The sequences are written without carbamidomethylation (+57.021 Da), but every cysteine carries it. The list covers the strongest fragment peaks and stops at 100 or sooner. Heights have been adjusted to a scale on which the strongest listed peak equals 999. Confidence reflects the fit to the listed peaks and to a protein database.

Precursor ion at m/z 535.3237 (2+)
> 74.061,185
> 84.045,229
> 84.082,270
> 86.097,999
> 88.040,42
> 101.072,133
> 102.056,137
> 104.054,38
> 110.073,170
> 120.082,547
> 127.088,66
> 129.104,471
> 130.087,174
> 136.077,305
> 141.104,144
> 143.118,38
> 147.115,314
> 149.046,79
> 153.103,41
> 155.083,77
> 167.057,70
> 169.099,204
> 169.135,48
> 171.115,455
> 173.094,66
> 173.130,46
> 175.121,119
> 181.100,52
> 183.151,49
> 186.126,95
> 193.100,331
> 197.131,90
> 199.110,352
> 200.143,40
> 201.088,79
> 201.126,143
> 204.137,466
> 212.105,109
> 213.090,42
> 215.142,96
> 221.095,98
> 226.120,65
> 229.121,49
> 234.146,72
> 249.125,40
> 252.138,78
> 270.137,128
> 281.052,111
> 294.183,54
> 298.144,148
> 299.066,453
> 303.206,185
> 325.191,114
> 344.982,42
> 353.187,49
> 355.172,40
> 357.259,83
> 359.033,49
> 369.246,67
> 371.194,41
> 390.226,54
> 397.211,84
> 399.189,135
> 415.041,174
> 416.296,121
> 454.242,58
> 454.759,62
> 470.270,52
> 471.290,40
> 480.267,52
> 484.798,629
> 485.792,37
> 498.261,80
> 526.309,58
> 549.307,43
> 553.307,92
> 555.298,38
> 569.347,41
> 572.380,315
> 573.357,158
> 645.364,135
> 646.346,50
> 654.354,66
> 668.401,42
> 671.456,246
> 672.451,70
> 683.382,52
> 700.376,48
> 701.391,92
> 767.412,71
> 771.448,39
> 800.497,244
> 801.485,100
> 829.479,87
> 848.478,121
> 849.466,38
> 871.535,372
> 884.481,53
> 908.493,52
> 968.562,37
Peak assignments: 74.061 is a1; 84.045 is imm(E-H2O); 84.082 is imm(K-NH3); 86.097 is imm(L/I); 102.056 is imm(E); 129.104 is y1-H2O; 130.087 is y1-NH3; 141.104 is int(PA-CO); 147.115 is y1; 169.099 is int(PA); 171.115 is a2; 173.094 is int(AE-CO); 181.100 is b2-H2O; 186.126 is y2-H2O; 199.110 is b2; 201.088 is int(AE); 201.126 is int(EV-CO); 204.137 is y2; 229.121 is int(EV); 252.138 is b3-H2O; 298.144 is int(PAE); 303.206 is y3; 371.194 is a4; 397.211 is int(PAEV); 399.189 is b4; 416.296 is y4; 470.270 is a5; 484.798 is y10²⁺; 498.261 is b5; 553.307 is int(PAEVGV); 572.380 is y6; 654.354 is b7; 671.456 is y7; 800.497 is y8; 871.535 is y9
First choice: TPAEVGVLVGK - 99%
Modified residues: none
Molecular formula: C48H84N12O15
Mass error: +14.0 ppm
Intensity explained: 57%
Bonds covered: 9 of 10
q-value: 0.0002
Organism: Homo sapiens
Specificity: one end was not made by the enzyme
Stretches of unproven order: G6-V7

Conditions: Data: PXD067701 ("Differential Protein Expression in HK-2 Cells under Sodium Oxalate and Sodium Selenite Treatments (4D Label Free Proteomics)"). The sample derives from Homo sapiens. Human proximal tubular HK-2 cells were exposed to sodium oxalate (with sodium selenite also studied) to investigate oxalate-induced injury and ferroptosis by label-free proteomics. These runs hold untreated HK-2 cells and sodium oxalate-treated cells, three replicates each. Experimental condition: strain: HK-2; material: cells; treatment: sodium oxalate. The proteins underwent trypsin digestion. Spectra were acquired by HCD fragmentation; the instrument was Q Exactive.